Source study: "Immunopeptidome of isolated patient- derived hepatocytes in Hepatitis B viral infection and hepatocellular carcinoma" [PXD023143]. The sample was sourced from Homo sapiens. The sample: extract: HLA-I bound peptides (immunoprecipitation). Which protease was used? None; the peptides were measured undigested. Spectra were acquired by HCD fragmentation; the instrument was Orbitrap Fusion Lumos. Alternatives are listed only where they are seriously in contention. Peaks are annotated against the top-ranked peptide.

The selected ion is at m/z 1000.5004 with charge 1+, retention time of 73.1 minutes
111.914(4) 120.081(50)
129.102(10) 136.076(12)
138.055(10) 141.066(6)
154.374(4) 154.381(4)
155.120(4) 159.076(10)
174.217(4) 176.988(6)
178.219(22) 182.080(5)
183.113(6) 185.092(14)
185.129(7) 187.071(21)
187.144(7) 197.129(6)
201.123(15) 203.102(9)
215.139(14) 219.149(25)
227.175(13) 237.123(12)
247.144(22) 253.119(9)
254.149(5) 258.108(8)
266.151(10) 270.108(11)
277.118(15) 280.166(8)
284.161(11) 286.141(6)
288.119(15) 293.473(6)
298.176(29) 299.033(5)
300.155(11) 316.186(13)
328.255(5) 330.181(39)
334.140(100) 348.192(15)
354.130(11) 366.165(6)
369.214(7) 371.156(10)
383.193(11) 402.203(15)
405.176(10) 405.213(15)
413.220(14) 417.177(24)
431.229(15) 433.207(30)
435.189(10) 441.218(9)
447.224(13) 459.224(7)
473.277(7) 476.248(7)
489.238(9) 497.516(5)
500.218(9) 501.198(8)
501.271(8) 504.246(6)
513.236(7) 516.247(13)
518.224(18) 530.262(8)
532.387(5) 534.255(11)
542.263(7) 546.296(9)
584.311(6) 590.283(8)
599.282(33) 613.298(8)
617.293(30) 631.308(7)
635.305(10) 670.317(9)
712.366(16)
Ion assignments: 120.08 immonium F, 136.08 immonium Y, 159.08 a2, 182.08 y1, 187.07 b2, 253.12 y2, 298.18 internal-TTI-H2O, 316.19 internal-TTI, 334.14 b3, 348.19 y3-H2O, 405.21 a4, 433.21 b4, 516.25 b5-H2O, 534.26 b5, 617.29 b6-H2O, 635.31 b6
Candidate: GEFVTTIAY, high
Mods: none
Chemical formula: C47H69N9O15
Monoisotopic mass: 999.4913 Da
Precursor error: +1.8 ppm
Bonds covered: 7 of 8
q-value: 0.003
Source protein: SWI/SNF-related matrix-associated actin-dependent regulator of chromatin subfamily B member 1 (SMARCB1, Q12824)
Protein positions: 305-313
Precursor neutral mass: 999.493 Da
Stretches of unproven order: G1-E2